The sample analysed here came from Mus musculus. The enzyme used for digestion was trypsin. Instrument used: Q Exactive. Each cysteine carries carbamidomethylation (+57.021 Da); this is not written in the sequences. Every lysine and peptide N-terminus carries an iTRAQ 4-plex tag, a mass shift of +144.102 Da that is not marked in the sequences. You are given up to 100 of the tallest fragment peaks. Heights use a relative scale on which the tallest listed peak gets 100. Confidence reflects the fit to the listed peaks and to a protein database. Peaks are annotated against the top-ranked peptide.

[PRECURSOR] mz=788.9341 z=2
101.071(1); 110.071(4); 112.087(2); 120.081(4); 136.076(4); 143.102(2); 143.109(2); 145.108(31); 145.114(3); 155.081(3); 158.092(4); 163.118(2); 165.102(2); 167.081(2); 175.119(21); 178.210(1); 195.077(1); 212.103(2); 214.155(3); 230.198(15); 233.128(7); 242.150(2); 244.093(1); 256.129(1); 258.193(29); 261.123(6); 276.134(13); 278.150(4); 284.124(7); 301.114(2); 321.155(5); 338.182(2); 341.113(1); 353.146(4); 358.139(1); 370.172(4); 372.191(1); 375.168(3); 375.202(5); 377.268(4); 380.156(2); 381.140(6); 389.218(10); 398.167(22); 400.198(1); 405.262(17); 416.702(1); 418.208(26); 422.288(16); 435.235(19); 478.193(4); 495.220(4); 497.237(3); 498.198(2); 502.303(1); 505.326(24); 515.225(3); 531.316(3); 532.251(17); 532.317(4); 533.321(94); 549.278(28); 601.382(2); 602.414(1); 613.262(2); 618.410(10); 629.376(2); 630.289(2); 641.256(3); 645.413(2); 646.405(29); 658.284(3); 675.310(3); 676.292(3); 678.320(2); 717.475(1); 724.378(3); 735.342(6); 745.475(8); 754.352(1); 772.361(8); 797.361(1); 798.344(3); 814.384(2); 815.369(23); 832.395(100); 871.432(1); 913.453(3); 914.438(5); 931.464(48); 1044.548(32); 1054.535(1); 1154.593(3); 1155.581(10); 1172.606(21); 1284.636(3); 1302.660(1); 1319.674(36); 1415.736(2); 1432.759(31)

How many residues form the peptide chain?
12 residues.

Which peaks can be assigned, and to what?
101.071,immonium Q
112.087,immonium R-NH3
120.081,immonium F
136.076,immonium Y
145.108,tag ion
155.081,int PG
158.092,y1-NH3+
175.119,y1+
212.103,int NP
214.155,int QI-CO
230.198,a1+
233.128,int PY-CO
242.150,int QI
244.093,int EN
258.193,b1+
261.123,int PY
276.134,int FQ
284.124,int PGE
301.114,int GEN
321.155,y2-NH3+
338.182,y2+
375.168,int NPY
377.268,a2+
389.218,int FQI
398.167,int PGEN
405.262,b2+
416.702,y7++
418.208,y3-NH3+
435.235,y3+
495.220,int PGENP
505.326,a3+
532.251,y4-NH3+
533.321,b3+
549.278,y4+
618.410,a4+
629.376,b4-NH3+
646.405,b4+
658.284,int PGENPY
678.320,y5+
717.475,a5+
735.342,y6+
745.475,b5+
814.384,y7-H2O+
815.369,y7-NH3+
832.395,y7+
913.453,y8-H2O+
914.438,y8-NH3+
931.464,y8+
1044.548,y9+
1154.593,y10-H2O+
1155.581,y10-NH3+
1172.606,y10+
1319.674,y11+

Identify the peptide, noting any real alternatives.
LFQIVPGENPYR
Estimated probability: 99%

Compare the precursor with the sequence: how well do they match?
The m/z calculates to 788.9338, so the error is +0.3 ppm.

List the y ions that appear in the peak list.
y1, y2, y3, y4, y5, y6, y7, y8, y9, y10 and y11.